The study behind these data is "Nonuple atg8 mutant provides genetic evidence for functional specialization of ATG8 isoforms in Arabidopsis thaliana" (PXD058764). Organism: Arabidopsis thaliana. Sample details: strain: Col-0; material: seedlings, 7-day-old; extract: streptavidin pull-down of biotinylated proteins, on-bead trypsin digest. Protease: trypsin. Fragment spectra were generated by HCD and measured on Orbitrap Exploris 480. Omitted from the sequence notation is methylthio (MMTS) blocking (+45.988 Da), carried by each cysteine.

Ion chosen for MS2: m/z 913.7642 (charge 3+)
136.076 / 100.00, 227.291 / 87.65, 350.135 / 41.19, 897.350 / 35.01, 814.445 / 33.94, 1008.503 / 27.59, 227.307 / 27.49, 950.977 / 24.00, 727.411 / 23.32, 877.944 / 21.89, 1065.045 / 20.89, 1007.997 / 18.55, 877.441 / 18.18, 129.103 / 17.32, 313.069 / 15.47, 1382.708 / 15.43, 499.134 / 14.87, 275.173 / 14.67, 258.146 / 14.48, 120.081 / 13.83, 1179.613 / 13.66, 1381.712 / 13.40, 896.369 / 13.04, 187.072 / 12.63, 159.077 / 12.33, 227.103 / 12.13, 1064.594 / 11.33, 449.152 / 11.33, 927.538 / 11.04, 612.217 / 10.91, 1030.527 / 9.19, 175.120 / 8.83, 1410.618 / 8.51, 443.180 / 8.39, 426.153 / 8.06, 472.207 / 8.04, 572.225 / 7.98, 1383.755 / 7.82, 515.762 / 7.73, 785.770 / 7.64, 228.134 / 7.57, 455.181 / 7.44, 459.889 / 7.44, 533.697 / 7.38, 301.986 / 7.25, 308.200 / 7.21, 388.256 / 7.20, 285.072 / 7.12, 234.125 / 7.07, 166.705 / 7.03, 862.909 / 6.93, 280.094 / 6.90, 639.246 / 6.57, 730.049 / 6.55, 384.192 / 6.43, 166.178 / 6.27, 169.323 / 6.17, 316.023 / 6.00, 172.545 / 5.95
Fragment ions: 120.081 (imm. F), 129.103 (y1-H2O+), 136.076 (imm. Y), 159.077 (a2+), 187.072 (b2+), 228.134 (internal LN), 258.146 (y2-NH3+), 275.173 (y2+), 285.072 (internal YC-CO), 313.069 (internal YC), 350.135 (b3+), 388.256 (y3+), 426.153 (internal YCL), 499.134 (b4+), 612.217 (b5+), 727.411 (y7+), 814.445 (y8+), 877.441 (y17++), 877.944 (y17++ M+1), 950.977 (y18++), 1007.997 (y19++), 1008.503 (y19++ M+1), 1064.594 (y10+), 1179.613 (y11+), 1381.712 (y13+), 1382.708 (y13+ M+1)
Candidate peptides:
- DAYCLLNFGDSITTDHISPAGNIQK, 0.99
PTMs: only the fixed ones
Calculated mass: 2738.2680 Da
Matched intensity: 56%
Bond coverage: 14 of 24
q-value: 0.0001
Neutral mass: 2738.271 Da
Order not shown by the fragments: D1-A2, G9-I12, H16-I17, P19-N22, Q24-K25